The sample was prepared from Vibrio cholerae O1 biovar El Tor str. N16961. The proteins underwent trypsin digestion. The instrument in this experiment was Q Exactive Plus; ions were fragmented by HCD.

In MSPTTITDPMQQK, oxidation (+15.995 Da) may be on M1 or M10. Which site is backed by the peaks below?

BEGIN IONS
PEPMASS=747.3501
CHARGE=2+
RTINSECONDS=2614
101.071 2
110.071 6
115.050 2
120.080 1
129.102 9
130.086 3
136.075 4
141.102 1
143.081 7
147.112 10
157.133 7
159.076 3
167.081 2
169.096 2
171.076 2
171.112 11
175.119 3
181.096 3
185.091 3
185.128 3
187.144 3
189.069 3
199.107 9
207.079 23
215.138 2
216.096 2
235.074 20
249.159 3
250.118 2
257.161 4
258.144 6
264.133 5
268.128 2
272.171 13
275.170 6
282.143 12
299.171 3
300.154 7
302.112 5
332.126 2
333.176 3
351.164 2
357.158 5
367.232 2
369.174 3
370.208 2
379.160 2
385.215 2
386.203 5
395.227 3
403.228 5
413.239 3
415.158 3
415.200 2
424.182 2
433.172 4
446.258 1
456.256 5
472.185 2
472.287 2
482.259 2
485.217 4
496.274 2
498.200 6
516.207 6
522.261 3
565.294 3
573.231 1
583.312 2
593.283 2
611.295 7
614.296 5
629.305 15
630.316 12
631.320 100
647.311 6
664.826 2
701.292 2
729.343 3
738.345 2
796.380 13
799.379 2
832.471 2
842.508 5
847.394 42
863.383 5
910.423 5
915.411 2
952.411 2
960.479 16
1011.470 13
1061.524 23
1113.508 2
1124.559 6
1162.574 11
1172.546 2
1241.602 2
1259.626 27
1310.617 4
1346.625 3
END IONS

Compatible with b2 at 235.074, y9 at 1061.524 and y11 at 1259.626: M1. Not compatible: M10. The modification is assigned to M1: M(+15.99)SPTTITDPMQQK.

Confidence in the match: almost certain
Fragment assignments:
* 147.11 = y1 +K
* 275.17 = y2 +Q
* 403.23 = y3 +Q
* 631.32 = y5 +PM
* 847.39 = y7 +TD
* 960.48 = y8 +I
* 1061.52 = y9 +T
* 1162.57 = y10 +T
* 1259.63 = y11 +P
* 630.32 = y11^2
* 235.07 = b2 +M(+15.99)S
* 332.13 = b3 +P
* 433.17 = b4 +T
* 863.38 = b8
* 129.10 = y1-H2O
* 130.09 = y1-NH3
* 257.16 = y2-H2O
* 258.14 = y2-NH3
* 385.22 = y3-H2O
* 386.20 = y3-NH3
* 614.30 = y5-NH3
* 522.26 = y9-H2O^2
* 1241.60 = y11-H2O
* 664.83 = y12-H2O^2
* 171.08 = b2-CH4SO
* 268.13 = b3-CH4SO
* 369.17 = b4-CH4SO
* 516.21 = b5-H2O
* 799.38 = b8-CH4SO
* 207.08 = a2
* 738.35 = parent-H2O^2
* 167.08 = SP-H2O internal
* 171.11 = PT-CO internal
* 181.10 = PT-H2O internal
* 185.09 = SP internal
* 187.14 = TI-CO internal
* 199.11 = PT internal
* 215.14 = TI internal
* 282.14 = PTT-H2O internal
* 300.15 = PTT internal
* 357.16 = PMQ internal
* 413.24 = PTTI internal
* 472.19 = DPMQ internal
* 485.22 = PMQQ internal
* 101.07 = Imm-Q